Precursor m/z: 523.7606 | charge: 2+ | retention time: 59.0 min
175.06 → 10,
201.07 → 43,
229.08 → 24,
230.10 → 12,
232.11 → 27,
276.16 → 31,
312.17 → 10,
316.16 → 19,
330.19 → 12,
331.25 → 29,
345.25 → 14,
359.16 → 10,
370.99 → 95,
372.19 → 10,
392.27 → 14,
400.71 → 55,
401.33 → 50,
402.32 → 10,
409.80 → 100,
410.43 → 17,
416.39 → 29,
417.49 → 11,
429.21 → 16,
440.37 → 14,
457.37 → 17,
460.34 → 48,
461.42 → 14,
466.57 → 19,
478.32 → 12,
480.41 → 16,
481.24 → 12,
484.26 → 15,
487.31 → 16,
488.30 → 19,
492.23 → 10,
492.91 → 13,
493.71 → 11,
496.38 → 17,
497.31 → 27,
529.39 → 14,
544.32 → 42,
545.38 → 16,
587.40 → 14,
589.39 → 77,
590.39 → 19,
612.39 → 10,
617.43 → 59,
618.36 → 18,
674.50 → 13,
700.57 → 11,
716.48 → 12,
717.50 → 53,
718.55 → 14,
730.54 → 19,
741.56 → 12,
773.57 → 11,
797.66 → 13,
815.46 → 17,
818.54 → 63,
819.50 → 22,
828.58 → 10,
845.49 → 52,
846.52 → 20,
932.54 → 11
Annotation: 409.80 is y7++, 589.39 is y5, 818.54 is y7, 717.50 is y6, 460.34 is y4, 201.07 is a2, 331.25 is y3, 232.11 is y2, 229.08 is b2, 819.50 is y7 isotope, 590.39 is y5 isotope, 466.57 is y8++, 815.46 is b7, 461.42 is y4 isotope, 718.55 is y6 isotope, 440.37 is b4-H2O, 587.40 is b5, 330.19 is b3, 716.48 is b6, 175.06 is y1, 312.17 is b3-H2O
Candidates:
1) DLTQEEVGR (prob. 99%)
Calculated monoisotopic mass: 1045.5040 Da
Precursor error: +2.5 ppm
Matched intensity: 41%
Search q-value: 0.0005
Neutral mass: 1045.507 Da
Order not fixed by the main ion series: none

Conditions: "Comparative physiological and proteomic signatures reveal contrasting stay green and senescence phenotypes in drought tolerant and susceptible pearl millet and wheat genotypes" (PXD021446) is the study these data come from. Organisms in this study: Triticum aestivum and [Pennisetum] glaucum subsp. monodii. Conditions of this sample: extract: total protein, SDS-PAGE pre-fractionated, in-gel tryptic digest. The protein sample was treated with trypsin for digestion. Which instrument and fragmentation? LTQ Orbitrap Elite and CID. Fragment masses are of low resolution, good to about 0.5 m/z.